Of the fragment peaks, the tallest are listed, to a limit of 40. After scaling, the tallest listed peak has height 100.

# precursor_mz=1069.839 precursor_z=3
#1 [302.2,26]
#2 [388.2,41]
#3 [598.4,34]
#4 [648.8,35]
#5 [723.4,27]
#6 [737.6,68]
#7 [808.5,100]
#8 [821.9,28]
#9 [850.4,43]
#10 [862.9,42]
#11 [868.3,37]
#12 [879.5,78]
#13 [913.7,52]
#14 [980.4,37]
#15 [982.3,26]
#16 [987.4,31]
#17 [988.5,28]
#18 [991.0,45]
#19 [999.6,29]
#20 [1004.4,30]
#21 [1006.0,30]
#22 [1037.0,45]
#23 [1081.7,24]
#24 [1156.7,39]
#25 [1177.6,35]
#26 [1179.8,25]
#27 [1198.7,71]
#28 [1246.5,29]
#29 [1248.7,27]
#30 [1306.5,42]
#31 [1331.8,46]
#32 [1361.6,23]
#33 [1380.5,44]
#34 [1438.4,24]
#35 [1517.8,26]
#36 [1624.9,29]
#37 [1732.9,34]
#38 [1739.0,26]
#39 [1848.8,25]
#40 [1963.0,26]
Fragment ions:
  737.6 y7
  808.5 y8 +A
  879.5 y9 +A
  1198.7 y12 +M(+15.99)AT
  1177.6 b9
  1248.7 b10 +A
  980.4 y10 or y18^2
  1361.6 b11 or y24^2
Candidate peptides:
  DIKEK(+27.99)LC(+57.02)YVALDFEQEM(+15.99)ATAASSSSLEK	long shot, 20%
  DIK(+27.99)EKLC(+57.02)YVALDFEQEM(+15.99)ATAASSSSLEK	long shot, 15%
Precursor neutral mass: 3206.495 Da

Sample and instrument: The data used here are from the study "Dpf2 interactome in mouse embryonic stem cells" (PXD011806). The biological material was derived from Mus musculus. The sample: strain: E14; material: embryonic stem cells; extract: formaldehyde cross-linked FLAG affinity purification eluate, all gel bands. Proteolysis was carried out with trypsin. Mass spectrometer LTQ Orbitrap Velos, fragmentation CID. Fragment masses are of low resolution, good to about 0.5 m/z.